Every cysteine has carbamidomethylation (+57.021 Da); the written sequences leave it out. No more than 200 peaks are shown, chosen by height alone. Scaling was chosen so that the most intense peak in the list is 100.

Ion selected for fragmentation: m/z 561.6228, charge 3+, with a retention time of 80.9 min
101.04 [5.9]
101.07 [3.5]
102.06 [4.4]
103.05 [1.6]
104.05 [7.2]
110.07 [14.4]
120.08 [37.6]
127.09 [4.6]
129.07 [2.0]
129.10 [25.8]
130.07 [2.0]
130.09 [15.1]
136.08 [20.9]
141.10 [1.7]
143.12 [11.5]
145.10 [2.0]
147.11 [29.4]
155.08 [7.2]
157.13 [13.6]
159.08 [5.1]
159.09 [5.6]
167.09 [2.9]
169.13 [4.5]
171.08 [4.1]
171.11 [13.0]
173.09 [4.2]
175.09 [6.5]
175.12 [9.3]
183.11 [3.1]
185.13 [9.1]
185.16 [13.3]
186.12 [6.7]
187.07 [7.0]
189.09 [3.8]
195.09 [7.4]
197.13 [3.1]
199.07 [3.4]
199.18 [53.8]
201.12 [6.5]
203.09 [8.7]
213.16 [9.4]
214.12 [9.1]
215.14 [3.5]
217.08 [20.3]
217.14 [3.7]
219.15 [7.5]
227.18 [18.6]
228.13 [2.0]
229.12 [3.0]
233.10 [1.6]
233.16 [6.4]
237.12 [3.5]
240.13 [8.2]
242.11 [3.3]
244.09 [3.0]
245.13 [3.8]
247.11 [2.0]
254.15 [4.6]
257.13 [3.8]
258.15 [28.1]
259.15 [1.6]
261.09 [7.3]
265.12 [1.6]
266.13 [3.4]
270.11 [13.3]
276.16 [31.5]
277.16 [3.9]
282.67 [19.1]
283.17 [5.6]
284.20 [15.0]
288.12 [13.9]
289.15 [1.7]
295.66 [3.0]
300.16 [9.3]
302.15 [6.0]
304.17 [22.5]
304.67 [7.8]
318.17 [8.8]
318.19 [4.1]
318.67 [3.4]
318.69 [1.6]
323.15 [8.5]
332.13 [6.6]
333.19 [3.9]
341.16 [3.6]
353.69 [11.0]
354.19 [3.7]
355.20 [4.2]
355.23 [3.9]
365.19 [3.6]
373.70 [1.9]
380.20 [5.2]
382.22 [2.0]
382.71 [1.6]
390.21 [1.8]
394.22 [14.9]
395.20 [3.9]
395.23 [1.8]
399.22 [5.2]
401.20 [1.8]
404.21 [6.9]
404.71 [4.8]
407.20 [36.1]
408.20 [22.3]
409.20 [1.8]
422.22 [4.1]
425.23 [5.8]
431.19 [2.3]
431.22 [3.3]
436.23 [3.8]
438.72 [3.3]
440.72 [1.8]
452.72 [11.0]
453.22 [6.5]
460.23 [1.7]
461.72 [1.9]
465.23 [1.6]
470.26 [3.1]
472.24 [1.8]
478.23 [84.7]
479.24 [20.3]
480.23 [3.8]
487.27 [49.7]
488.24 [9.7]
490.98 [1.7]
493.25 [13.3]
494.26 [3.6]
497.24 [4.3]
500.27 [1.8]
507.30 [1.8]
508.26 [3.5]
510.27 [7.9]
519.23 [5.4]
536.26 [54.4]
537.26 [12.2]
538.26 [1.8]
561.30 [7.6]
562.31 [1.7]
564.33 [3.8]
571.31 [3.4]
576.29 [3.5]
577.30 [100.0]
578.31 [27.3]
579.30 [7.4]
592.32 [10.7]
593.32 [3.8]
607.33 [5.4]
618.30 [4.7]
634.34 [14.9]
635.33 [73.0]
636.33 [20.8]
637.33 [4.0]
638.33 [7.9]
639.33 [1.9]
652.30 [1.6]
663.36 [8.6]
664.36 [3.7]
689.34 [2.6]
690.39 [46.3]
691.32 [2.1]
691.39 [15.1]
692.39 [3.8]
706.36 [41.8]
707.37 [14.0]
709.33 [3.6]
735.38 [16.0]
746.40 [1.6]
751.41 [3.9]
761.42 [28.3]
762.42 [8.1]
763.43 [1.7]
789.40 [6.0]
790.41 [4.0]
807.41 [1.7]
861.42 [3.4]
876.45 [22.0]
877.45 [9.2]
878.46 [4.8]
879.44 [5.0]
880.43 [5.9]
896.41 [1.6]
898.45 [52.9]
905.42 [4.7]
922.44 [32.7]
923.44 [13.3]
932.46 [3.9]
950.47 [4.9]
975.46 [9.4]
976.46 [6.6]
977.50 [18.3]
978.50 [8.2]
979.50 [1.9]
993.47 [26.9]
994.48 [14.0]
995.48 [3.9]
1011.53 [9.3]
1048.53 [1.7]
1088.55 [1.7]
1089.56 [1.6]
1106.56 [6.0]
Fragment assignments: 147.11 = y1; 276.16 = y2; 407.20 = y3; 478.23 = y4; 577.30 = y5; 289.15 = y5 2+; 690.39 = y6; 761.42 = y7; 876.45 = y8; 977.50 = y9; 1048.53 = y10; 735.38 = y14 2+; 101.04 = b1; 214.12 = b2; 536.26 = b5; 635.33 = b6; 318.17 = b6 2+; 706.36 = b7; 353.69 = b7 2+; 807.41 = b8; 404.21 = b8 2+; 922.44 = b9; 461.72 = b9 2+; 993.47 = b10; 497.24 = b10 2+; 1106.56 = b11; 129.10 = y1-H2O; 130.09 = y1-NH3; 258.15 = y2-H2O; 460.23 = y4-H2O; 519.23 = b5-NH3; 618.30 = b6-NH3; 689.34 = b7-NH3; 789.40 = b8-H2O; 395.20 = b8-H2O 2+; 905.42 = b9-NH3; 452.72 = b9-H2O 2+; 975.46 = b10-H2O; 488.24 = b10-H2O 2+; 1088.55 = b11-H2O; 186.12 = a2; 508.26 = a5; 607.33 = a6; 143.12 = int LG-CO; 145.10 = int AT-CO; 155.08 = int AT-H2O; 157.13 = int AL-CO; 159.08 = int DA-CO; 167.09 = int GH-CO; 171.11 = int LG; 173.09 = int AT; 175.09 = int AM-CO; 185.13 = int AL; 185.16 = int LV-CO; 187.07 = int DA; 189.09 = int TD-CO; 195.09 = int GH; 199.07 = int TD-H2O; 203.09 = int AM; 213.16 = int LV; 217.08 = int TD; 228.13 = int QV; 233.10 = int ME-CO; 261.09 = int ME; 266.13 = int HQ; 270.11 = int ATD-H2O; 284.20 = int ALV; 288.12 = int ATD; 300.16 = int DAL; 302.15 = int VAM; 323.15 = int GHQ; 332.13 = int AME; 355.23 = int ALVA; 365.19 = int HQV; 399.22 = int DALV; 401.20 = int TDAL; 422.22 = int GHQV; 436.23 = int LGHQ; 101.07 = imm Q; 102.06 = imm E; 104.05 = imm M; 110.07 = imm H; 259.15 = y2-H2O M+1; 277.16 = y2 M+1; 318.67 = b6 2+ M+1; 354.19 = b7 2+ M+1; 404.71 = b8 2+ M+1; 453.22 = b9-H2O 2+ M+1; 479.24 = y4 M+1; 480.23 = y4 M+2; 537.26 = b5 M+1; 538.26 = b5 M+2; 578.31 = y5 M+1; 579.30 = y5 M+2; 636.33 = b6 M+1; 637.33 = b6 M+2; 691.39 = y6 M+1; 692.39 = y6 M+2; 707.37 = b7 M+1; 762.42 = y7 M+1; 763.43 = y7 M+2; 790.41 = b8-H2O M+1; 877.45 = y8 M+1; 878.46 = y8 M+2; 923.44 = b9 M+1; 976.46 = b10-H2O M+1; 978.50 = y9 M+1; 979.50 = y9 M+2; 994.48 = b10 M+1; 995.48 = b10 M+2; 1089.56 = b11-H2O M+1
Matches:
- (carb)-GLGHQVATDALVAMEK [99%]
Molecular formula: C71H119N21O24S; Calculated mass: 1681.8458 Da; Precursor mass error: +0.5 ppm; Cleavages seen: 13 of 15; Neutral mass: 1681.847 Da

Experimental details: Material from Homo sapiens was analysed. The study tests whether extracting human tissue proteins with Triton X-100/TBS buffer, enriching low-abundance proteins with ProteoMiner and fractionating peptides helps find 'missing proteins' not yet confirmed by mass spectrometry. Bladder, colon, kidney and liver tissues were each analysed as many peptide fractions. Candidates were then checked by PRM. Recorded for this sample: material: kidney tissue; method: LC-MS/MS, Q Exactive HF. The protease here was trypsin. Fragmentation type: HCD.